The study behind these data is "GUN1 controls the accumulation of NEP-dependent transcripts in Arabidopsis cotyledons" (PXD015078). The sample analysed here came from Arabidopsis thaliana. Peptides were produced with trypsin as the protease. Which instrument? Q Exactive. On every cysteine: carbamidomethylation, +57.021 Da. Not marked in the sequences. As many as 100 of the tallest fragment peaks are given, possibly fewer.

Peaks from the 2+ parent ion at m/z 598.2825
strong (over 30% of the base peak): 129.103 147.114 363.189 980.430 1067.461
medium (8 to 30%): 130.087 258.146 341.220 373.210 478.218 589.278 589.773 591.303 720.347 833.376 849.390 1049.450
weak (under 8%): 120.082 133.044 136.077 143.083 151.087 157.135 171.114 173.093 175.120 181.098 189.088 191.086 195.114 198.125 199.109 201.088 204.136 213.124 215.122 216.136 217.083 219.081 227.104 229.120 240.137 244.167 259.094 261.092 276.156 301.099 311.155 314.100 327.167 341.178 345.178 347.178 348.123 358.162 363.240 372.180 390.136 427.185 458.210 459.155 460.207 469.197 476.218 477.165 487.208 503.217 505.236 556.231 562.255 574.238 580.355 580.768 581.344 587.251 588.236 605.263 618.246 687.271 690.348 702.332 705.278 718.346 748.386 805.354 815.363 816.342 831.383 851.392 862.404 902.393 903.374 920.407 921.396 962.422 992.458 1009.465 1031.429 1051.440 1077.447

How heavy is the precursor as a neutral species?
Applying (m/z − 1.00728) × 2 yields 1194.550 Da.

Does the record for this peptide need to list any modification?
No, none to report.

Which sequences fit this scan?
#1 KSMEELDSEK (0.99)

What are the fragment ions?
mz,ion
129.103,y_1-H2O
130.087,y_1-NH3
147.114,y_1
189.088,internal-SE-CO
191.086,internal-SM-CO
198.125,b_2-H2O
199.109,b_2-NH3
216.136,b_2
217.083,internal-SE
219.081,internal-SM
229.120,internal-LD
258.146,y_2-H2O
259.094,internal-EE
261.092,internal-ME
276.156,y_2
345.178,y_3-H2O
347.178,b_3
348.123,internal-SME
358.162,internal-ELD
363.189,y_3
372.180,internal-EEL
390.136,internal-MEE
458.210,b_4-H2O
460.207,y_4-H2O
476.218,b_4
477.165,internal-SMEE
478.218,y_4
487.208,internal-EELD
503.217,internal-MEEL
587.251,b_5-H2O
588.236,b_5-NH3
589.278,precursor-H2O++
589.773,precursor-NH3++
591.303,y_5
605.263,b_5
702.332,y_6-H2O
718.346,b_6
720.347,y_6
815.363,b_7-H2O
816.342,b_7-NH3
831.383,y_7-H2O
833.376,b_7
849.390,y_7
902.393,b_8-H2O
903.374,b_8-NH3
920.407,b_8
962.422,y_8-H2O
980.430,y_8
1049.450,b_9
1067.461,y_9

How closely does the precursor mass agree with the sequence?
Expected m/z 598.2792; deviation +5.5 ppm.

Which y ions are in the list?
y1, y2, y3, y4, y5, y6, y7, y8 and y9.

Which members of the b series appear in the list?
b2, b3, b4, b5, b6, b7, b8 and b9.